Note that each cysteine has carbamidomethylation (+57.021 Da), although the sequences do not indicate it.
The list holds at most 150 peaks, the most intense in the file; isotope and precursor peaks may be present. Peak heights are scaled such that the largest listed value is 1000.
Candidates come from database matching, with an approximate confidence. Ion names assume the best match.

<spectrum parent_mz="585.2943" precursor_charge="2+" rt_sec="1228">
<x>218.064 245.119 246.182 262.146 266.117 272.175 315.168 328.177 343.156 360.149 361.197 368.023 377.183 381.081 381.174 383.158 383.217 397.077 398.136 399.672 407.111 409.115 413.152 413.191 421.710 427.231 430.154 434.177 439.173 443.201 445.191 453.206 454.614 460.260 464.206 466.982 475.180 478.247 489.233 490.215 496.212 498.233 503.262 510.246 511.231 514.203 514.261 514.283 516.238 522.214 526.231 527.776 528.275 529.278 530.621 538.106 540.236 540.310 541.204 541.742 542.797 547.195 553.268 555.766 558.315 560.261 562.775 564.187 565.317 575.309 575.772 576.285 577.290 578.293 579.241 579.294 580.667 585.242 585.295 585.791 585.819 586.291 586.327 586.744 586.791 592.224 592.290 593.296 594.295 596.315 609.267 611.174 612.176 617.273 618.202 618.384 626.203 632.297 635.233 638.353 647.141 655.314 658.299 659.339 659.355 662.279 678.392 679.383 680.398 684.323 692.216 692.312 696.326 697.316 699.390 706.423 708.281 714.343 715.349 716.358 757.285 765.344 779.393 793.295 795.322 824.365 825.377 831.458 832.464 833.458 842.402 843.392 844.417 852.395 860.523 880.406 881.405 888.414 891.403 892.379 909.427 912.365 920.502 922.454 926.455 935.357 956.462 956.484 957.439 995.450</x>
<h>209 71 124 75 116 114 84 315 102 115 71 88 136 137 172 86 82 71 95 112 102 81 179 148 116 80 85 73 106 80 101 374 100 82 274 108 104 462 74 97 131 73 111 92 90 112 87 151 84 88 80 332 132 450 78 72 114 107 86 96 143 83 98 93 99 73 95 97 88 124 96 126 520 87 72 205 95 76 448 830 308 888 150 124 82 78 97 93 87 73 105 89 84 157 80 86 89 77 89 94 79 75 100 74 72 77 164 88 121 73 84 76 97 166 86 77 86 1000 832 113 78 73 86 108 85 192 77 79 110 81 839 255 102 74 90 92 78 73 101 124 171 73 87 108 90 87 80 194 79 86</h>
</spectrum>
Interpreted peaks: y2-NH3 (245.119); y2 (262.146); b3 (328.177); y3-NH3 (360.149); y3 (377.183); y7-NH3(2+) (413.191); y7(2+) (421.710); internal-HLSD (453.206); y4 (464.206); y8(2+) (478.247); b9-H2O(2+) (489.233); b9(2+) (498.233); y9(2+) (527.776); y9(2+) isotope (528.275); y5-NH3 (560.261); parent-H2O(2+) (576.285); y5 (577.290); y5 isotope (578.293); parent(2+) (585.295); y6-H2O (696.326); y6-NH3 (697.316); y6 (714.343); y6 isotope (715.349); y6 2nd isotope (716.358); y7 (842.402); b8-NH3 (891.403); b9 (995.450)
Candidate: DVLQHLSDSR
Estimated confidence: firm
Modified residues: none; Theoretical neutral mass: 1168.5836 Da; Backbone bonds with an ion: 9 of 9; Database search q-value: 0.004; Observed mass: 1168.574 Da; Peptide ends: one end was not made by the enzyme

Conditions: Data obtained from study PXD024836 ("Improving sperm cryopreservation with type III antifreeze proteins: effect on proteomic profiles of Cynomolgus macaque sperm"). Protease for the digest: trypsin. The mass spectrometer was timsTOF Pro.